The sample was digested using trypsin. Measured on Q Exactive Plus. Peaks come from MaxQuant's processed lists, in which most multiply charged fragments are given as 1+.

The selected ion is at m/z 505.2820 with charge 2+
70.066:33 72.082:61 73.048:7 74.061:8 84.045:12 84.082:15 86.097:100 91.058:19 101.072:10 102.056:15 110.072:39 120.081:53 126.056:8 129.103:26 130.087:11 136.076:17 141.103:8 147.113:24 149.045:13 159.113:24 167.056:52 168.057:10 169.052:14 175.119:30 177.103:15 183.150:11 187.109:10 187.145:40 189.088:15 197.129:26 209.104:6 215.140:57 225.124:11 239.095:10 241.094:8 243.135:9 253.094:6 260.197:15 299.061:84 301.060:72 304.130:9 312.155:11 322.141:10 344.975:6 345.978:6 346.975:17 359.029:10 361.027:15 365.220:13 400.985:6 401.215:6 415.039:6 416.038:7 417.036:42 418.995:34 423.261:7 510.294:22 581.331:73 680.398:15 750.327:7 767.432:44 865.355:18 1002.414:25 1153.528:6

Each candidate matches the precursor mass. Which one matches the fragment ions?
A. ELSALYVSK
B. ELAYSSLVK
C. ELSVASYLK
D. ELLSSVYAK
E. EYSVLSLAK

Choice C (ELSVASYLK).

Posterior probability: 0.99
Identified fragments: immonium L/I 86.097 | y5 581.331 | immonium V 72.082 | a2 215.140 | y7 767.432 | y1-H2O 129.103 | y1 147.113 | y4 510.294 | immonium Y 136.076 | y6 680.398 | immonium K-NH3 84.082 | y2 260.197 | a1 102.056 | immonium E-H2O 84.045 | b2-H2O 225.124 | b3-H2O 312.155 | y1-NH3 130.087 | ASY internal 322.141 | ASY-H2O internal 304.130 | b2 243.135 | y3 423.261